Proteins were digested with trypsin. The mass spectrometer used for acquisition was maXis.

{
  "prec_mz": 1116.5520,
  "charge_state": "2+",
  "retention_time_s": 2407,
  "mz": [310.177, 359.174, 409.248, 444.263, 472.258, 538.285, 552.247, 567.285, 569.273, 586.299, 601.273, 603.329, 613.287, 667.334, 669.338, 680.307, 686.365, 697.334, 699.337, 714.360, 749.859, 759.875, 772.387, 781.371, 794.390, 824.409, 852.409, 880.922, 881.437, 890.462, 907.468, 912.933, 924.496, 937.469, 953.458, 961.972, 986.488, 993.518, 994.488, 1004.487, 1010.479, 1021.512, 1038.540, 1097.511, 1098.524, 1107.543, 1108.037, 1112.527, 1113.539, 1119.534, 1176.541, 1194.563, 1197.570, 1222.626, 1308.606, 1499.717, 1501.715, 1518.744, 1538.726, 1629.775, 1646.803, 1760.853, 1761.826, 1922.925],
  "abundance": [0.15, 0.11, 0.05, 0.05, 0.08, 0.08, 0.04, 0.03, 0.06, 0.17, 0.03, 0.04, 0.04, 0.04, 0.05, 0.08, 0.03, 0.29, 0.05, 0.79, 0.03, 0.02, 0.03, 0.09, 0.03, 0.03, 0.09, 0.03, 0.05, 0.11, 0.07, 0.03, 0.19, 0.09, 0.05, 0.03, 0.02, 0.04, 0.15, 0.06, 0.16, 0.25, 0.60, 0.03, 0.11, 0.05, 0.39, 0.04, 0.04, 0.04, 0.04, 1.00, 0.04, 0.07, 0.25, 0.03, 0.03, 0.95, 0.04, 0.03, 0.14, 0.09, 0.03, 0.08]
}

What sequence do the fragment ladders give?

The neutral mass of the precursor (m/z 1116.5520, 2+) is 2231.089 Da.

y series | from C-terminus | start H2O + H+ (19.018):
y2 310.177: +291.159 = possibly K + Y
y3 409.248: +99.071 = V
y4 538.285: +129.037 = E
y5 667.334: +129.049 = E
y6 781.371: +114.037 = N
y7 852.409: +71.038 = A
y8 953.458: +101.049 = T
y9 1010.479: +57.021 = G
y10 1097.511: +87.032 = S
y11 1194.563: +97.052 = P
y12 1308.606: +114.043 = N
y14 1518.744: +210.138 = possibly L/I + P
y15 1646.803: +128.059 = Q
y16 1760.853: +114.050 = N
MH+ exceeds the last y ion by 471.24, corresponding to an unresolved gap

b series, reading in from the N-terminus, initial value a proton (1.007):
b? 359.174: +358.167 = an unresolved gap
b? 472.258: +113.084 = L/I
b? 586.299: +114.041 = N
b? 714.360: +128.061 = Q
b? 924.496: +210.136 = possibly L/I + P
b? 1038.540: +114.044 = N
b? 1222.626: +184.086 = possibly P + S
b? 1922.925: +700.299 = an unresolved gap
MH+ minus water minus the last b ion: 291.16 = possibly K + Y

What the steps support is <gap 358.167>LNQ<gap 210.136>NPSGTANEEV<gap 291.159>; they leave the rest open. Leu and Ile weigh the same, so both are written L.

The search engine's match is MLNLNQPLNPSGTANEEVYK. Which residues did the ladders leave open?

MLN weighs 358.167, for the gap of 358.167.
PL weighs 210.137, for the gap of 210.136.
YK weighs 291.158, for the gap of 291.159.
Its calculated mass is 2231.089 Da, and the precursor gives 2231.089.

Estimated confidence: 99%
Interpreted peaks: 310.177: y2+, 409.248: y3+, 538.285: y4+, 667.334: y5+, 781.371: y6+, 852.409: y7+, 953.458: y8+, 1010.479: y9+, 1097.511: y10+, 1194.563: y11+, 1308.606: y12+, 1518.744: y14+, 759.875: y14++, 1646.803: y15+, 1760.853: y16+, 880.922: y16++, 937.469: y17++, 994.488: y18++, 359.174: b3+, 472.258: b4+, 586.299: b5+, 714.360: b6+, 924.496: b8+, 1038.540: b9+, 1222.626: b11+, 1922.925: b18+, 1501.715: y14-NH3+, 1629.775: y15-NH3+, 569.273: b5-NH3+, 697.334: b6-NH3+, 794.390: b7-NH3+, 907.468: b8-NH3+, 1021.512: b9-NH3+, 444.263: a4+, 686.365: a6+, 1107.543: parent-H2O++, 1108.037: parent-NH3++